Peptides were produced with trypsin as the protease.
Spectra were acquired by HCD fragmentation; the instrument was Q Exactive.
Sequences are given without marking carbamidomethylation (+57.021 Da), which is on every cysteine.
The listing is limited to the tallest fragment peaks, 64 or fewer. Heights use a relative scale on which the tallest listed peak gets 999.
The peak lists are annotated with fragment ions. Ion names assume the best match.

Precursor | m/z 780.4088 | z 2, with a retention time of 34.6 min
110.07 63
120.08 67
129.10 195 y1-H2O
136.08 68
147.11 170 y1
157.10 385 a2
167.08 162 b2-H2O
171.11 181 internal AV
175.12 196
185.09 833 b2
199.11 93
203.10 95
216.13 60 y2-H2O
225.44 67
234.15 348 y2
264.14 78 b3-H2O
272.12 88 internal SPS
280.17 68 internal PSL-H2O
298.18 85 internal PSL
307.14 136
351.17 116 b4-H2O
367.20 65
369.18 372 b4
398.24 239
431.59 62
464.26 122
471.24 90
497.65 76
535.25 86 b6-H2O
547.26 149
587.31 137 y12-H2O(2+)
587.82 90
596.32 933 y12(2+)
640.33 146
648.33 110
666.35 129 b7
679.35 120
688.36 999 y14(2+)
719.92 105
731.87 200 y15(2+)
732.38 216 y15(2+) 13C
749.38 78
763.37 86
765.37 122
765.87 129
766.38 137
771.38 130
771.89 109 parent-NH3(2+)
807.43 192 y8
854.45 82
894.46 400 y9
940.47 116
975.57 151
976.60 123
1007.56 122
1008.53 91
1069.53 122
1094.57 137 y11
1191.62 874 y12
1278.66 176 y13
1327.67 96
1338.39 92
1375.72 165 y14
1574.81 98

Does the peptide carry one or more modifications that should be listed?
No, none to report.

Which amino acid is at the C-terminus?
Lysine, written K.

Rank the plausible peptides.
PSPSPSLSSTQSAVSK (very strong, 99%)

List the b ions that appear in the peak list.
b2, b4 and b7.

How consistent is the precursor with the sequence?
Calculated m/z: 780.3992; error: +12.3 ppm.